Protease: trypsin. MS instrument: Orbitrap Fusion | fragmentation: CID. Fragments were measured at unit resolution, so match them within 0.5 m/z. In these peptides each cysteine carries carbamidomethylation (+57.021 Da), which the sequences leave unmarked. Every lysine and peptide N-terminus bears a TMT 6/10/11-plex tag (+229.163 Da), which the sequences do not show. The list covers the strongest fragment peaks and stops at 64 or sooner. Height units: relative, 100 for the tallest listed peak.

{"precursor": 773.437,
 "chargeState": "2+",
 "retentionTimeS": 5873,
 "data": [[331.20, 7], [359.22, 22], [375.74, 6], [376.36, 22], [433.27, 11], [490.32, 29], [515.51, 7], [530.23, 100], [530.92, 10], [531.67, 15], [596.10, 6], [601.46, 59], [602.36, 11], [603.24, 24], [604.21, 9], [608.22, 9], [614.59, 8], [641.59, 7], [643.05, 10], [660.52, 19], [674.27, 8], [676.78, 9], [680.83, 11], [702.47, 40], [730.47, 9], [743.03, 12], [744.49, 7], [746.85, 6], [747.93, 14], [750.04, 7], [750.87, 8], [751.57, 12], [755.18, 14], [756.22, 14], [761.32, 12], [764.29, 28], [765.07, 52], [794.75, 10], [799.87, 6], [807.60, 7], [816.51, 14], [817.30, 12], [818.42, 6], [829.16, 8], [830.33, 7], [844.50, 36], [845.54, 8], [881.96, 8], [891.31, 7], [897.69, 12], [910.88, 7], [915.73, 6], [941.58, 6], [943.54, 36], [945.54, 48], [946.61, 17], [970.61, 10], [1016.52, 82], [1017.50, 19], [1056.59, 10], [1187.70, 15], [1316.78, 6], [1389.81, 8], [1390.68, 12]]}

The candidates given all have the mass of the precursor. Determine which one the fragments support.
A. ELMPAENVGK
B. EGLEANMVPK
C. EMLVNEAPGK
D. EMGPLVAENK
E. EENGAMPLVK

C, peptide EMLVNEAPGK.

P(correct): 99%
Annotation:
- y1, 376.36
- y2, 433.27
- y3, 530.23
- y4, 601.46
- y5, 730.47
- y6, 844.50
- y7, 943.54
- y8, 1056.59
- y9, 1187.70
- b1, 359.22
- b2, 490.32
- b3, 603.24
- b4, 702.47
- b5, 816.51
- b6, 945.54
- b7, 1016.52
- a1, 331.20
- precursor-H2O²⁺, 764.29
- y4 M+1, 602.36
- b3 M+1, 604.21
- y6 M+1, 845.54
- b6 M+1, 946.61
- b7 M+1, 1017.50